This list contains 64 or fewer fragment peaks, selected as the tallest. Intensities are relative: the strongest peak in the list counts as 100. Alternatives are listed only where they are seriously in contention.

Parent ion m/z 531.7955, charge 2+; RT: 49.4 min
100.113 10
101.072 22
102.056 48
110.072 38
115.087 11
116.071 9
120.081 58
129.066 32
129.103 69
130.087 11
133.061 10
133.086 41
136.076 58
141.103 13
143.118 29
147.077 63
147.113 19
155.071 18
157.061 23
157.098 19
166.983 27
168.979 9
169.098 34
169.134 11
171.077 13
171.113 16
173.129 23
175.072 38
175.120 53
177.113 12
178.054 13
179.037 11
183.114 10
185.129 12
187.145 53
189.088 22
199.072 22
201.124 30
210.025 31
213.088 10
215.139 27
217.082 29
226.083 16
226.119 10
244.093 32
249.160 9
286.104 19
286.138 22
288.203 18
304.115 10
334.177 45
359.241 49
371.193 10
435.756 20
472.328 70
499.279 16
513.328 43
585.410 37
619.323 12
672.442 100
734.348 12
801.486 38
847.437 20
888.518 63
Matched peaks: {"y1": 175.120, "y2": 288.203, "y3": 359.241, "y4": 472.328, "y5": 585.410, "y6": 672.442, "y7": 801.486, "y8": 888.518, "b2": 175.072, "y8-H2O++": 435.756, "b2-H2O": 157.061, "b3-H2O": 244.093, "a2": 147.077, "internal-SSE-H2O": 286.104, "internal-SSE": 304.115, "imm E": 102.056}
Candidate: SSSESLLALR
Match confidence: 99%
Elemental formula: C44H79N13O17 | Monoisotopic mass: 1061.5717 Da | Precursor neutral mass: 1061.576 Da

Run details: For digestion, trypsin was used. The instrument in this experiment was Q Exactive; ions were fragmented by HCD.